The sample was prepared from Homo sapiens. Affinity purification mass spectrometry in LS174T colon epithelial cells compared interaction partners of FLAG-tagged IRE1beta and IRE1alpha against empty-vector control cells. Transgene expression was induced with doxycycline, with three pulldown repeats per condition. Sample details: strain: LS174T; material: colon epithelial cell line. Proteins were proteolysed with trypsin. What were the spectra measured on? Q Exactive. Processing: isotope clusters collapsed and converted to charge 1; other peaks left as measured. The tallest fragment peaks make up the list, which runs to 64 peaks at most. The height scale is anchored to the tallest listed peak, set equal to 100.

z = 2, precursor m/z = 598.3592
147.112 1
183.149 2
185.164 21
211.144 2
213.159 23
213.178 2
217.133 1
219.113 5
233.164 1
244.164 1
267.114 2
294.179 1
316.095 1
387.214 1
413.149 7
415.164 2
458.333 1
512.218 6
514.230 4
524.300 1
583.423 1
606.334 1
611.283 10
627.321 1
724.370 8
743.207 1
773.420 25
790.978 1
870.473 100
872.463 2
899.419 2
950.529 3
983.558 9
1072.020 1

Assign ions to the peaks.
147.112 = y1 +K | 458.333 = y4 +VVI | 773.420 = y7 +PCD | 387.214 = y7++ | 870.473 = y8 +P | 983.558 = y9 +L | 213.159 = b2 +LV | 185.164 = a2 | 183.149 = LP-CO internal | 211.144 = LP internal | 316.095 = PCD internal | 413.149 = PPCD internal | 415.164 = PCDV internal | 512.218 = PPCDV internal | 514.230 = PCDVV internal | 611.283 = PPCDVV internal

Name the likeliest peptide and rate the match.
LVLPPCDVVIK, probability 99%

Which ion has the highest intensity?
Peak m/z 870.473 -> y8: the last 8 residues (PPCDVVIK), charge 1+.

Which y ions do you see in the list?
y1, y4, y7, y8 and y9.

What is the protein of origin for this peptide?
Constitutive coactivator of PPAR-gamma-like protein 1 (FAM120A, Q9NZB2), residues 274 to 284; the same sequence is also encoded elsewhere (other genes: 1).

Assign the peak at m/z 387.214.
At m/z 387.214 the ion is y7++, which denotes the last 7 residues (PCDVVIK), charge 2+.